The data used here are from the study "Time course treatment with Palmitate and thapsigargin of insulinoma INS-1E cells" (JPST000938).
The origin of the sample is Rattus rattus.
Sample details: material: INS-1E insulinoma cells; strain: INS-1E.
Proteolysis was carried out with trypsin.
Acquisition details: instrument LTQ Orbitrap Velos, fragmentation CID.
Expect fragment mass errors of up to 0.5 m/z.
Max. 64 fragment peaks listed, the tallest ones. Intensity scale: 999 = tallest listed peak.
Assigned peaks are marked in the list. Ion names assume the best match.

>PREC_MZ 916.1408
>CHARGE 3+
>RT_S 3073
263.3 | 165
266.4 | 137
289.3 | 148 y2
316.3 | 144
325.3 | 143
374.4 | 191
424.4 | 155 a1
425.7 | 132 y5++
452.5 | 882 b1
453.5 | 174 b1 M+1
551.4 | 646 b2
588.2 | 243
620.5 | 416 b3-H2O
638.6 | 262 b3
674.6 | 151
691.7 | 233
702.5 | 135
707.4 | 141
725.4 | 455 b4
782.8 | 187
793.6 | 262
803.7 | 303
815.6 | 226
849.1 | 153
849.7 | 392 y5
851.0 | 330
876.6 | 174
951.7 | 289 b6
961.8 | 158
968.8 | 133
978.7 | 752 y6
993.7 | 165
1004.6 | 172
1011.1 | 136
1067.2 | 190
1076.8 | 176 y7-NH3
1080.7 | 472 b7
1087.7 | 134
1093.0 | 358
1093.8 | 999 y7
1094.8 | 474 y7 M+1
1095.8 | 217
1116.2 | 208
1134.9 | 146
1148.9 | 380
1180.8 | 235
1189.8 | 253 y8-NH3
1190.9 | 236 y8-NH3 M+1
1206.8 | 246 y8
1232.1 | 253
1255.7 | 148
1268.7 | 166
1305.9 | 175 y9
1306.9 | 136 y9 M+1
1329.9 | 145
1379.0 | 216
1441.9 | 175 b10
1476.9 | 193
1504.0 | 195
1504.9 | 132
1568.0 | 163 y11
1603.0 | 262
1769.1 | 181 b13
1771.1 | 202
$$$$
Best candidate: [+304.2054]-FVSSPEEVM[+15.9949]DVIDEGK[+304.2054]ANR (0.99)
Mods: an iTRAQ 8-plex tag on the N-terminus, oxidation on M9 and an iTRAQ 8-plex tag on K16; Theoretical neutral mass: 2745.4105 Da; Error: -3.6 ppm; Share of listed intensity explained: 52%; Bonds covered: 13 of 18; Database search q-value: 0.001; Residues whose order the peaks leave open: P5-E6, M9-D10, G15-A17, N18-R19